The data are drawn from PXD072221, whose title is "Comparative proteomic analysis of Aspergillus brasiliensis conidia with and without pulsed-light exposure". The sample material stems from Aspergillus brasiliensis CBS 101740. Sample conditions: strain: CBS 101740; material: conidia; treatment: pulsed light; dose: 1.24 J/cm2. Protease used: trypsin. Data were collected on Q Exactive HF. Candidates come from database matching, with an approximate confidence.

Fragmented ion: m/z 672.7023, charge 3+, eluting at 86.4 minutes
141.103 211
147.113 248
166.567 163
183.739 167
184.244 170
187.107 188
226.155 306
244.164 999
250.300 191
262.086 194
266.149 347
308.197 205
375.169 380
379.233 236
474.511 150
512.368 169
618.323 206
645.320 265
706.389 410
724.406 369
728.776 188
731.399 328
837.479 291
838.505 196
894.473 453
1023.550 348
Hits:
* APPLPFTIADVYLM[Oxidation]NIPK, probability 98%
Modified residues: oxidation on M14 | Calculated mass: 2015.0802 Da | Precursor mass error: +2.4 ppm | Bond coverage: 10 of 17 | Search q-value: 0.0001 | Organism: Aspergillus brasiliensis | Precursor neutral mass: 2015.085 Da | Order not shown by the fragments: A1-P3, P5-T7, A9-D10, M14-I16
What each peak is: a2 = 141.103; y1 = 147.113; y2-18 = 226.155; y2 = 244.164; internal-M[Oxidation]N = 262.086; b3 = 266.149; internal-PPL = 308.197; internal-LM[Oxidation]N = 375.169; b4 = 379.233; y5 = 618.323; internal-PFTIAD = 645.320; b7-18 = 706.389; b7 = 724.406; y6 = 731.399; b8 = 837.479; y7 = 894.473; b10 = 1023.550